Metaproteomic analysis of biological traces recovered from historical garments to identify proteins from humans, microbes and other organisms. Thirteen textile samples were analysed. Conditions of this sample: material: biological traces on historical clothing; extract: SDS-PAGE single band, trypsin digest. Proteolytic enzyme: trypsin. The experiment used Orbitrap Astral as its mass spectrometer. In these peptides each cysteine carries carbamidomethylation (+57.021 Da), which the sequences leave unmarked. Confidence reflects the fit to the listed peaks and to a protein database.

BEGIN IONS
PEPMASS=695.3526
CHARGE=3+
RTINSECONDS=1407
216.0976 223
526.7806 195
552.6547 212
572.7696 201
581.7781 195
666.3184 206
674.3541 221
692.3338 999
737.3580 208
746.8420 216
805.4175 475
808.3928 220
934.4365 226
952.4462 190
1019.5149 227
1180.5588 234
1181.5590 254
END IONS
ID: NTAEHLAASGIDVIGTYHSK
Probability: 0.90
Could also be: -
Modified residues: none; Chemical formula: C90H142N26O31; Share of listed intensity explained: 82%; Stretches of unproven order: N1-T2, A3-L6, S9-G10, G15-K20
Annotation:
- b2, 216.0976
- b12-18^2, 581.7781
- b6, 666.3184
- y13^2, 674.3541
- y6, 692.3338
- b7, 737.3580
- y7, 805.4175
- b8, 808.3928
- b10-18, 934.4365
- b10, 952.4462
- y9, 1019.5149
- b12, 1180.5588
- b12 13C, 1181.5590